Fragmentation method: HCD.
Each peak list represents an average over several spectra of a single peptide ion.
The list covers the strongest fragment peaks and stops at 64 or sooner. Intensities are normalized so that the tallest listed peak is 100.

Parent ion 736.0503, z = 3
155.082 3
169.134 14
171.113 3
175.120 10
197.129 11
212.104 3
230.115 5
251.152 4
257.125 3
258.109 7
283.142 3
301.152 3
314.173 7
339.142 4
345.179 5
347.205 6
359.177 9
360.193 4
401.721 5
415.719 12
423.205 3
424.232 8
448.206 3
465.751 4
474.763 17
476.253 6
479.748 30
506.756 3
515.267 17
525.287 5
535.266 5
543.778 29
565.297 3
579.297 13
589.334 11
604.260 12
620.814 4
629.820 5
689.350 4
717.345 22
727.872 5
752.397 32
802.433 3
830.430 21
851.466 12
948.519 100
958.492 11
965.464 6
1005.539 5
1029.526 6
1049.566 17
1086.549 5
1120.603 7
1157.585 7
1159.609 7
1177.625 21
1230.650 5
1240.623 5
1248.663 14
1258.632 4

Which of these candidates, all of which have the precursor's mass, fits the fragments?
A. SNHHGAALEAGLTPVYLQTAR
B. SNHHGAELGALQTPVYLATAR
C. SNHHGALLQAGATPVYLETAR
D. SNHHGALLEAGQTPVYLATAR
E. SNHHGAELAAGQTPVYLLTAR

C = SNHHGALLQAGATPVYLETAR. The counts of b and y ions that match are 4 for A, 4 for B, 29 for C, 8 for D and 4 for E.

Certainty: very high, 99%
Fragment ions: y8 (948.519), y6 (752.397), b9++ (479.748), b11++ (543.778), b7 (717.345), b8 (830.430), y11 (1177.625), y9 (1049.566), b10++ (515.267), y8++ (474.763), internal PV-CO (169.134), y12 (1248.663), b12++ (579.297), b8++ (415.719), b6 (604.260), y7 (851.466), b9 (958.492), y5 (589.334), internal PV (197.129), y1 (175.120), b7++ (359.177), y10 (1120.603), y11-H2O (1159.609), b5-H2O++ (258.109), b12 (1157.585), y3 (347.205), y4 (476.253), b10 (1029.526), b13-H2O (1240.623), b13++ (629.820), b11 (1086.549), b11-NH3++ (535.266), y12-H2O (1230.650), y9++ (525.287), y4-NH3++ (230.115), b13-H2O++ (620.814), a7 (689.350), b13 (1258.632), internal PVY (360.193), b3 (339.142), b10-NH3++ (506.756), a8 (802.433), internal AGAT (301.152), internal QAG (257.125)